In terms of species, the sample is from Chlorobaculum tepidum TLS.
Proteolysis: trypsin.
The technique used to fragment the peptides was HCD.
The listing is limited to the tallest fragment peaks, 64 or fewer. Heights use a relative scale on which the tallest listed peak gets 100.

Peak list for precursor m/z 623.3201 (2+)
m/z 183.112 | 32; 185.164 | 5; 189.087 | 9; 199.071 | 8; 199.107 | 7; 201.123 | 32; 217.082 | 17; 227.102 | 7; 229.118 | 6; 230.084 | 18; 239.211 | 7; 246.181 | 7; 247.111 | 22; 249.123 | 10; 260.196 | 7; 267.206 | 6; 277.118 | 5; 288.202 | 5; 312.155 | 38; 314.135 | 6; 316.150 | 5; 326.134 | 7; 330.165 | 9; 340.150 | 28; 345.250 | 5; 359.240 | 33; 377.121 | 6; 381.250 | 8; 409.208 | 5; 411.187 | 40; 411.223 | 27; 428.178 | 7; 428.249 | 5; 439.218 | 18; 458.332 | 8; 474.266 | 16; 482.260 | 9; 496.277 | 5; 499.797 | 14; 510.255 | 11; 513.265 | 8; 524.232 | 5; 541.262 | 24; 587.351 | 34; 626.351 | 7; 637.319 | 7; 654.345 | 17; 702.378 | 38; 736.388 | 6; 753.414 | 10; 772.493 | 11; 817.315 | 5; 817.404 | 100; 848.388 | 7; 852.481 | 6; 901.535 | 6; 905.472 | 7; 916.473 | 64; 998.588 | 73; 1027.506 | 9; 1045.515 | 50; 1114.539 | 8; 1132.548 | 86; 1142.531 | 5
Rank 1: ISEVDDLDALR (near certain, 99%)
Modified residues: none
Precursor mass error: +0.6 ppm
Matched intensity: 57%
Cleavages seen: 9 of 10
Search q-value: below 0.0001
Taxon: Chlorobaculum tepidum
Precursor neutral mass: 1244.626 Da
Residues whose order the peaks leave open: L10-R11
Assignments: 817.404 = y7; 1132.548 = y10; 916.473 = y8; 1045.515 = y9; 702.378 = y6; 312.155 = b3-H2O; 587.351 = y5; 359.240 = y3; 183.112 = b2-H2O; 201.123 = b2; 411.223 = b4-H2O; 217.082 = internal SE; 474.266 = y4; 189.087 = internal SE-CO; 1027.506 = y9-H2O; 330.165 = b3; 1114.539 = y10-H2O; 199.071 = internal SE-H2O; 229.118 = internal EV; 409.208 = y7^2; 316.150 = internal SEV; 288.202 = y2
Another precursor seems to contribute: VM(+15.99)PESNLIVVK (2+), giving 246.181 = y2; 247.111 = b2; 345.250 = y3; 458.332 = y4; 772.493 = y7; 901.535 = y8; 998.588 = y9